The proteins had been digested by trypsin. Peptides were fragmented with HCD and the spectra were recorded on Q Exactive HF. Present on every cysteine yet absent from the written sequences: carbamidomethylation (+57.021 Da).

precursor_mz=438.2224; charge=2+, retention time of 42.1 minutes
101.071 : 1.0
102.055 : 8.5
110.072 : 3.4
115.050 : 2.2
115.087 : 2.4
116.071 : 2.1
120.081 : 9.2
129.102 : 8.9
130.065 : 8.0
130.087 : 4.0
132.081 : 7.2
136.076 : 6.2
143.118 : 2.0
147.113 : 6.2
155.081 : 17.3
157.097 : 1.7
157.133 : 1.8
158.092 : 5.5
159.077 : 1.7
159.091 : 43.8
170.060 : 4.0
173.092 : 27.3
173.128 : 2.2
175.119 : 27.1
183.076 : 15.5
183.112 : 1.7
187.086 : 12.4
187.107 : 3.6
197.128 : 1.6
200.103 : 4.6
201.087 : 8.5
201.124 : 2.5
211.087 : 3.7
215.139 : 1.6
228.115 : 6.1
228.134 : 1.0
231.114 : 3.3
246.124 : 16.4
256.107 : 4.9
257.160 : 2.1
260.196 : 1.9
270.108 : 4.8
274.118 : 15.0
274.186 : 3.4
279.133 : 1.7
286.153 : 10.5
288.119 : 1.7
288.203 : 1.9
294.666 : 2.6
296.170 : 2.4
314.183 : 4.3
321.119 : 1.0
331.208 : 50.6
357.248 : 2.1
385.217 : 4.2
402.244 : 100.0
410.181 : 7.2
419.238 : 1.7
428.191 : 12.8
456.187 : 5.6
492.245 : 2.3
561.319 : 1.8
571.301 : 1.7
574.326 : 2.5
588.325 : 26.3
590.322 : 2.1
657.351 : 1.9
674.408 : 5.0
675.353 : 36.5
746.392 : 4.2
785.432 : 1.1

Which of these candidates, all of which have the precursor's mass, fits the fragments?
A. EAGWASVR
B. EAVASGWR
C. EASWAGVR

C, peptide EASWAGVR.

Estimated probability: 99%
Fragment annotation: a1 102.06, GV-CO internal 129.10, GV internal 157.10, y1-NH3 158.09, AS internal 159.08, W immonium 159.09, a2 173.09, y1 175.12, b2-H2O 183.08, b2 201.09, AGV internal 228.13, SW-CO internal 246.12, SW-H2O internal 256.11, y2-NH3 257.16, b3-H2O 270.11, SW internal 274.12, y2 274.19, y5-NH3 2+ 286.15, b3 288.12, y5 2+ 294.67, y3-NH3 314.18, y3 331.21, y4-NH3 385.22, y4 402.24, b4-H2O 456.19, y5-NH3 571.30, y5 588.33, y6-H2O 657.35, y6 675.35, y7 746.39